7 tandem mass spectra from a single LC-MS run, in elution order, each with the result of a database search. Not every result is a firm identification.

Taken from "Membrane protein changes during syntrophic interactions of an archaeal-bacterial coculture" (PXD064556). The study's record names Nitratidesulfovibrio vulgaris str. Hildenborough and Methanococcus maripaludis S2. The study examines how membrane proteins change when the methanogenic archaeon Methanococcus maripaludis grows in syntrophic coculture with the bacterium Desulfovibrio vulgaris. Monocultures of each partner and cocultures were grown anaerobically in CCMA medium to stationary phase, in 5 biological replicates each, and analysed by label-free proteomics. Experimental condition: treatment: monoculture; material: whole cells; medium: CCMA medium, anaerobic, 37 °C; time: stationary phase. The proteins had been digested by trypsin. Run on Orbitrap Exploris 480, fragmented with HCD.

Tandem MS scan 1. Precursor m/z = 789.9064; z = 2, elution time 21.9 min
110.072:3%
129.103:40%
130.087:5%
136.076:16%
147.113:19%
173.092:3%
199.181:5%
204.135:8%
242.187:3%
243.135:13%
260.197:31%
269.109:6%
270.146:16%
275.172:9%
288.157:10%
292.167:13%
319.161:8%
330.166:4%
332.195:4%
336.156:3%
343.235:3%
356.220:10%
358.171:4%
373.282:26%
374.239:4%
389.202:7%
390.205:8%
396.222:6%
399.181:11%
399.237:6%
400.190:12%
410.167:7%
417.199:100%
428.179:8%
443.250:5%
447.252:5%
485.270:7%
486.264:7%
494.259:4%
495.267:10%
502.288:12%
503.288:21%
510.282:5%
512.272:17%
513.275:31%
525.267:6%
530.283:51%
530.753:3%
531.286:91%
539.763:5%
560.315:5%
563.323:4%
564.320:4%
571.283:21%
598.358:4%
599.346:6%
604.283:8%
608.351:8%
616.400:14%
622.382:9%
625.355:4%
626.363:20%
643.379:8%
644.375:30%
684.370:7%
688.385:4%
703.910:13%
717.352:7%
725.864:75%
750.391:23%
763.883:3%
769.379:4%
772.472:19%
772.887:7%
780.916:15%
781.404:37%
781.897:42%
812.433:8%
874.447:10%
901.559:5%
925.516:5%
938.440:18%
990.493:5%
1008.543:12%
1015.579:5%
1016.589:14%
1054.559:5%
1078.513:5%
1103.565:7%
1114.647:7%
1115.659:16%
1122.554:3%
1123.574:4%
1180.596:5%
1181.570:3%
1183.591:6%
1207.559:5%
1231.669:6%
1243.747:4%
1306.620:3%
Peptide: RLEGDLQIEEVGAK with a sodium ion in place of a proton (+21.982 Da); the site is not settled
Estimated confidence: 40%
Could also be: something unlisted, probability 60%
Fragment annotation: {"129.103": "y1-H2O", "130.087": "y1-NH3", "147.113": "y1", "275.172": "y3", "374.239": "y4", "399.237": "b3", "525.267": "y5", "571.283": "b5", "684.370": "b6", "780.916": "precursor-H2O 2+", "781.404": "precursor-NH3 2+", "812.433": "b7", "925.516": "b8", "1008.543": "y9", "1054.559": "b9", "1123.574": "y10", "1180.596": "y11"}

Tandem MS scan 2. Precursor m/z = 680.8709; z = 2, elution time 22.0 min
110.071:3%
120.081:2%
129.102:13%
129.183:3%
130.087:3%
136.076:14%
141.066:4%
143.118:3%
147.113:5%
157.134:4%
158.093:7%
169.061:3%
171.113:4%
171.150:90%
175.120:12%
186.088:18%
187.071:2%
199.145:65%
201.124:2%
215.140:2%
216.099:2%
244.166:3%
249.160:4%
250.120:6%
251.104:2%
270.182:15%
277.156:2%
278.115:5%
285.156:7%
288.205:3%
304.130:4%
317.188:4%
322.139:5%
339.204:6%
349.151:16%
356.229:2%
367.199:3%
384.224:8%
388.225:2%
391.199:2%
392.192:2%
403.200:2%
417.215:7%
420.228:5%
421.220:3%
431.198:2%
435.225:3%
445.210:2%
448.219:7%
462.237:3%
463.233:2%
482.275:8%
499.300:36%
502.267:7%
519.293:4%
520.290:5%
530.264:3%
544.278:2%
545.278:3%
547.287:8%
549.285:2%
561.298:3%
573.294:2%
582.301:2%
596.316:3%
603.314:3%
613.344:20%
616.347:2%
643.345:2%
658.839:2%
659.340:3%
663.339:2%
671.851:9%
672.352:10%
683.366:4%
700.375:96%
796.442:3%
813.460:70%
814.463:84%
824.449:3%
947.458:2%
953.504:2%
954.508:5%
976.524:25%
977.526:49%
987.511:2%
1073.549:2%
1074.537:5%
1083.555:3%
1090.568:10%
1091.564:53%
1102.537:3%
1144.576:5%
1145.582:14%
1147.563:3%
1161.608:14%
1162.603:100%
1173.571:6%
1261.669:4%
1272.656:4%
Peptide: VVANYISNPNIR with an M+1 precursor
Estimated confidence: 85%
Could also be: something unlisted, probability 15%
Backbone bonds with an ion: 9 of 11
Fragment annotation: {"136.076": "immonium Y", "143.118": "int VA-CO", "158.093": "y1-NH3", "171.113": "int VA", "171.150": "a2", "175.120": "y1", "186.088": "int AN", "199.145": "b2", "201.124": "int IS", "249.160": "int YI-CO", "250.120": "int NY-CO", "270.182": "b3", "277.156": "int YI", "278.115": "int NY", "285.156": "int VAN", "288.205": "y2", "349.151": "int ANY", "356.229": "a4", "367.199": "b4-NH3", "384.224": "b4", "391.199": "int NYI", "448.219": "int VANY", "462.237": "int ANYI", "482.275": "y4-NH3", "499.300": "y4", "519.293": "a5", "530.264": "b5-NH3", "547.287": "b5", "596.316": "y5-NH3", "613.344": "y5", "643.345": "b6-NH3", "700.375": "y6", "813.460": "y7", "814.463": "y7 M+1", "976.524": "y8", "977.526": "y8 M+1", "1073.549": "y9-NH3", "1090.568": "y9", "1091.564": "y9 M+1", "1144.576": "y10-NH3", "1145.582": "y10-NH3 M+1", "1161.608": "y10", "1162.603": "y10 M+1"}

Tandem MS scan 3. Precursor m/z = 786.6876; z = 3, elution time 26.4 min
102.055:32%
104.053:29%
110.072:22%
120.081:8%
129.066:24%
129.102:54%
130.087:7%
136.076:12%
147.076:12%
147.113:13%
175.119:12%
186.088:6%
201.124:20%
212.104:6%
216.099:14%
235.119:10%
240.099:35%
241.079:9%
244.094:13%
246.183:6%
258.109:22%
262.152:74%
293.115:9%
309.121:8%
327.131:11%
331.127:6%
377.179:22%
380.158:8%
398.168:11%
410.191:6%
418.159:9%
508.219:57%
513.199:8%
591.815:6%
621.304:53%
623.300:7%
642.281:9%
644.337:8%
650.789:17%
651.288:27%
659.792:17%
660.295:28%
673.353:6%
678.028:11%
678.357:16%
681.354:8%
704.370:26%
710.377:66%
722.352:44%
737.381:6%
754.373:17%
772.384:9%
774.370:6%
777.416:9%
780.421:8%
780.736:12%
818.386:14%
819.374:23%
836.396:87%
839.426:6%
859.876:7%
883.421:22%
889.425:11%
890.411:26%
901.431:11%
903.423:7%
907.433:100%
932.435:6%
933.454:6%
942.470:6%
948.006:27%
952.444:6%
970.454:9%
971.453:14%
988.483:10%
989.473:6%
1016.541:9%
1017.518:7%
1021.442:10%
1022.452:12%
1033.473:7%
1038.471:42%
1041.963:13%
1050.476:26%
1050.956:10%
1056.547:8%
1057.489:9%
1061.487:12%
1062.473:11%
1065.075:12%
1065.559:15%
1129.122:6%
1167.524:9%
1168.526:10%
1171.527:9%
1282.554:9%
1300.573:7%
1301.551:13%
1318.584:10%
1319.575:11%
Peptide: EQSADKLESSNEMANTIMDSR with an M+2 precursor
Estimated confidence: 98%
Backbone bonds with an ion: 13 of 20
Fragment annotation: {"102.055": "a1", "104.053": "immonium M", "175.119": "y1", "186.088": "int AN", "216.099": "int QS", "240.099": "b2-H2O", "244.094": "int NE", "258.109": "b2", "262.152": "y2", "327.131": "b3-H2O", "331.127": "int SNE", "377.179": "y3", "398.168": "b4-H2O", "410.191": "y7-NH3 2+", "418.159": "int ESSN", "508.219": "y4", "513.199": "b5-H2O", "621.304": "y5", "642.281": "b6-NH3", "650.789": "b12-H2O 2+", "651.288": "b12-H2O 2+ M+1", "659.792": "b12 2+", "660.295": "b12 2+ M+1", "722.352": "y6", "754.373": "b7-H2O", "772.384": "b7", "818.386": "y7-H2O", "819.374": "y7-NH3", "836.396": "y7", "883.421": "b8-H2O", "889.425": "y8-H2O", "890.411": "y8-NH3", "901.431": "b8", "907.433": "y8", "970.454": "b9-H2O", "971.453": "b9-H2O M+1", "1021.442": "y9-NH3", "1022.452": "y9-NH3 M+1", "1038.471": "y9", "1057.489": "b10-H2O", "1167.524": "y10", "1168.526": "y10 M+1", "1171.527": "b11-H2O", "1300.573": "b12-H2O", "1301.551": "b12-NH3", "1318.584": "b12"}

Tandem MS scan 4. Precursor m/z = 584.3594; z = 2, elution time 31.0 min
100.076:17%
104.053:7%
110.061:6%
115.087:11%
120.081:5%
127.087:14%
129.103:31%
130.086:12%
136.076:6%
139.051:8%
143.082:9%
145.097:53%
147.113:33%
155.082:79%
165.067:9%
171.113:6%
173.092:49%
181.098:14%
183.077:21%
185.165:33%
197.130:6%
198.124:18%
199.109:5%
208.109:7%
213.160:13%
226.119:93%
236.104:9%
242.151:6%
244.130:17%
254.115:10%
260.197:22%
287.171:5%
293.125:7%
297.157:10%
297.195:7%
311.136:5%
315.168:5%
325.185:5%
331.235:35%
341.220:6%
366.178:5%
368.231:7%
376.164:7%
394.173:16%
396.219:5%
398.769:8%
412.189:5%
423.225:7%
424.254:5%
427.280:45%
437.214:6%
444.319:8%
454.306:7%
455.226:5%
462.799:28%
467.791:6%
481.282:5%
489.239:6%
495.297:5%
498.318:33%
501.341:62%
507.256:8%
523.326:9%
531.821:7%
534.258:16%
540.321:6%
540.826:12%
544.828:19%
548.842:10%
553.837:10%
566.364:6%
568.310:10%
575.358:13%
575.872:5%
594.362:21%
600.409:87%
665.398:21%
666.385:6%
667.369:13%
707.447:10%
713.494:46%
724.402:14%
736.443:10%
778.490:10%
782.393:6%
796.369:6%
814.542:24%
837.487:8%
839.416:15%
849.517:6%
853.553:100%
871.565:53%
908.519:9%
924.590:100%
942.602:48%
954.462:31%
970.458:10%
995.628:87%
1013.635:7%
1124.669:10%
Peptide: ATAAGT(-h2o)IVGIALK
Estimated confidence: 50%
Could also be: something unlisted, probability 50%
Fragment annotation: {"115.087": "int AA-CO", "129.103": "y1-H2O", "130.086": "y1-NH3", "143.082": "int AA", "145.097": "a2", "147.113": "y1", "155.082": "b2-H2O", "171.113": "int GI", "173.092": "b2", "185.165": "int IV-CO", "197.130": "int T(-h2o)I", "213.160": "int IV", "226.119": "b3-H2O", "242.151": "int GIA", "244.130": "b3", "260.197": "y2", "287.171": "a4", "297.157": "b4-H2O", "315.168": "b4", "325.185": "int AGT(-h2o)I", "331.235": "y3", "341.220": "int VGIA", "398.769": "y8 2+", "427.280": "y9 2+", "437.214": "b6-H2O", "444.319": "y4", "455.226": "b6", "462.799": "y10 2+", "498.318": "y11 2+", "501.341": "y5", "548.842": "y12 2+", "568.310": "b7", "575.358": "precursor-H2O 2+", "600.409": "y6", "713.494": "y7", "724.402": "b9", "837.487": "b10", "853.553": "y9", "908.519": "b11", "924.590": "y10", "995.628": "y11"}

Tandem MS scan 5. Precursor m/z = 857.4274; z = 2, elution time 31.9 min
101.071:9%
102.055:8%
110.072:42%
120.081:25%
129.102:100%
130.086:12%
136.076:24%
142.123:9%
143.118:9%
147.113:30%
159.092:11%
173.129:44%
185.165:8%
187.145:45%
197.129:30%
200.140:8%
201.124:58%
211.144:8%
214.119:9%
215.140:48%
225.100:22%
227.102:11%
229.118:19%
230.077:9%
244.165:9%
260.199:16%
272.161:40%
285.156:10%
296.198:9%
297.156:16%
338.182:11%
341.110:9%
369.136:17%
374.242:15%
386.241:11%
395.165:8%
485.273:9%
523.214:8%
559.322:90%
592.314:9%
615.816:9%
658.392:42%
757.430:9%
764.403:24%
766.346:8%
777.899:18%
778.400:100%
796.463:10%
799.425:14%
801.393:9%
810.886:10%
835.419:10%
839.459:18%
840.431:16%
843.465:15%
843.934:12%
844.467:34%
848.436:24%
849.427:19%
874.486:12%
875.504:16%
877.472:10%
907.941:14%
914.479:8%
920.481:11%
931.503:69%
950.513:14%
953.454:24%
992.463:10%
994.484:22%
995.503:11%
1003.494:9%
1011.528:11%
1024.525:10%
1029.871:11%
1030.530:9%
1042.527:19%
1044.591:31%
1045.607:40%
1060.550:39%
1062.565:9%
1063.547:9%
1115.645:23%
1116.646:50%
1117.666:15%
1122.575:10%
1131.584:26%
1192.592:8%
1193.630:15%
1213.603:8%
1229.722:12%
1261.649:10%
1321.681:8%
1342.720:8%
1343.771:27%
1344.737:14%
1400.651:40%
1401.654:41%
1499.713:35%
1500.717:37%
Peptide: ITVN(-nh3)GDAESWVGQNLK
Estimated confidence: 70%
Could also be: something unlisted, probability 30%
Fragment annotation: {"101.071": "immonium Q", "102.055": "immonium E", "129.102": "y1-H2O", "130.086": "y1-NH3", "147.113": "y1", "159.092": "immonium W", "187.145": "a2", "197.129": "b2-H2O", "215.140": "b2", "260.199": "y2", "285.156": "int VGQ", "296.198": "b3-H2O", "341.110": "int N(-nh3)GDA", "374.242": "y3", "485.273": "y4-NH3", "559.322": "y5", "658.392": "y6", "844.467": "y7", "914.479": "y8-NH3", "931.503": "y8", "1042.527": "y9-H2O", "1060.550": "y9", "1131.584": "y10", "1400.651": "y13", "1401.654": "y13 M+1", "1499.713": "y14", "1500.717": "y14 M+1"}

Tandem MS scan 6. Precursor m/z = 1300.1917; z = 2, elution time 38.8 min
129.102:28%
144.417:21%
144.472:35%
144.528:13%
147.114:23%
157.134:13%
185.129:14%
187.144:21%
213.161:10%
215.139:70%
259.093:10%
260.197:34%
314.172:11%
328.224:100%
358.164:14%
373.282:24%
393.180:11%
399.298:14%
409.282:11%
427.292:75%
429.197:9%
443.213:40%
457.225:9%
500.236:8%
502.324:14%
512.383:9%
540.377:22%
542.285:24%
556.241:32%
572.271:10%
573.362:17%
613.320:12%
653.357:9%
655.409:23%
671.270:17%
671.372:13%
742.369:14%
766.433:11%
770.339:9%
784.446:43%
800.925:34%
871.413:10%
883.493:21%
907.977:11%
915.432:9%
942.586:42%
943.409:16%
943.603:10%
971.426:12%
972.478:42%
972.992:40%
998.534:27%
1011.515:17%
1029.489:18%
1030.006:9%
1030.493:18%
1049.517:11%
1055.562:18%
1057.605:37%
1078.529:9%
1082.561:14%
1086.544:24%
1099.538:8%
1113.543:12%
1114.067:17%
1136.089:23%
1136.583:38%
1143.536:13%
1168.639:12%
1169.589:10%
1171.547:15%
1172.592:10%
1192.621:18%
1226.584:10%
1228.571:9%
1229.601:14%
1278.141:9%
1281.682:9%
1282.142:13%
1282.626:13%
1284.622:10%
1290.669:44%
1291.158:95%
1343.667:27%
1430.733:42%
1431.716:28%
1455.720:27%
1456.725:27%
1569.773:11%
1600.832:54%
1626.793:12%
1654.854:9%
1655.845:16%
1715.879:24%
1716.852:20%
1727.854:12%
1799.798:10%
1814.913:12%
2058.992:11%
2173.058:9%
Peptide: TLIVLDEVDGLSGNDDRGGVAEIIK with an M+1 precursor
Estimated confidence: 99%
Backbone bonds with an ion: 17 of 24
Fragment annotation: {"129.102": "y1-H2O", "147.114": "y1", "187.144": "a2", "213.161": "int IV", "215.139": "b2", "260.197": "y2", "314.172": "int AEI", "328.224": "b3", "358.164": "int LDE", "373.282": "y3", "399.298": "a4", "409.282": "b4-H2O", "427.292": "b4", "502.324": "y4", "512.383": "a5", "540.377": "b5", "573.362": "y5", "655.409": "b6", "766.433": "b7-H2O", "784.446": "b7", "800.925": "y16 2+", "907.977": "y18 2+", "942.586": "y9", "972.478": "y19 2+", "998.534": "b9", "1030.006": "y20 2+", "1055.562": "b10", "1057.605": "y10", "1086.544": "y21 2+", "1113.543": "b22 2+", "1136.089": "y22 2+", "1136.583": "y22 2+ M+1", "1168.639": "b11", "1192.621": "y23 2+", "1290.669": "precursor-H2O 2+", "1291.158": "precursor-NH3 2+", "1430.733": "y14", "1600.832": "y16", "1715.879": "y17", "1814.913": "y18", "2058.992": "y20"}

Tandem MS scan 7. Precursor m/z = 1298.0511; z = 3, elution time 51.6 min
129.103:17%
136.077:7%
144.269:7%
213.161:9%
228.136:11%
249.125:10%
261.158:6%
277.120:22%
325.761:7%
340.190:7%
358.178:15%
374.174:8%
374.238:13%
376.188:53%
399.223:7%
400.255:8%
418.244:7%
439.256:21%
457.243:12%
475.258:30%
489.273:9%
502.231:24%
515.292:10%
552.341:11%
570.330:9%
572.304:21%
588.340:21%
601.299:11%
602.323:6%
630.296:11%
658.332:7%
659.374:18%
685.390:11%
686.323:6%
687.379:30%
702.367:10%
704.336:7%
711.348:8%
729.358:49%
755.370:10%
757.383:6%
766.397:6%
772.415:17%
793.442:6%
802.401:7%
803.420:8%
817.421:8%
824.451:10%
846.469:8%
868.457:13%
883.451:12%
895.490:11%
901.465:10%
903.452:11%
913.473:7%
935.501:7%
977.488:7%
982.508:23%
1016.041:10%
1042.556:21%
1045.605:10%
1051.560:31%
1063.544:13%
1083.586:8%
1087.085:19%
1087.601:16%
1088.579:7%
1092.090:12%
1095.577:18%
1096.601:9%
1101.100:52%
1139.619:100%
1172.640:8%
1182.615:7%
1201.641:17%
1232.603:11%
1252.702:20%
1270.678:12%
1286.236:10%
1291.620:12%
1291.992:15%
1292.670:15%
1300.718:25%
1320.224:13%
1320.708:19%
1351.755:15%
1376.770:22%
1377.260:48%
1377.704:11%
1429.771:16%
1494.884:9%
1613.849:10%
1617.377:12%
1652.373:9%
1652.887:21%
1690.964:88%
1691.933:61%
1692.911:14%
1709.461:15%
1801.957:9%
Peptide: EFVVLADEGKLVESLGDKTAVPLEVIPFAYSTVLNK with an M+1 precursor
Estimated confidence: 99%
Backbone bonds with an ion: 22 of 35
Fragment annotation: {"129.103": "y1-H2O", "136.077": "immonium Y", "213.161": "int VL", "228.136": "int LN", "249.125": "a2", "261.158": "y2", "277.120": "b2", "340.190": "int PLE", "358.178": "b3-H2O", "374.238": "y3", "376.188": "b3", "399.223": "int VLAD", "400.255": "int KTAV", "439.256": "int VPLE", "457.243": "b4-H2O", "475.258": "b4", "552.341": "int PLEVI", "570.330": "b5-H2O", "588.340": "b5", "659.374": "b6", "824.451": "y7", "895.490": "y8", "901.465": "b17 2+", "903.452": "b8", "1016.041": "b19 2+", "1042.556": "y9", "1045.605": "y19 2+", "1051.560": "b20 2+", "1088.579": "b10", "1092.090": "b21-H2O 2+", "1101.100": "b21 2+", "1139.619": "y10", "1201.641": "b11", "1252.702": "y11", "1270.678": "b24 2+", "1300.718": "b12", "1320.224": "b25 2+", "1351.755": "y12", "1376.770": "b26 2+", "1429.771": "b13", "1652.373": "y31 2+", "1652.887": "y31 2+ M+1", "1690.964": "y15", "1801.957": "b17"}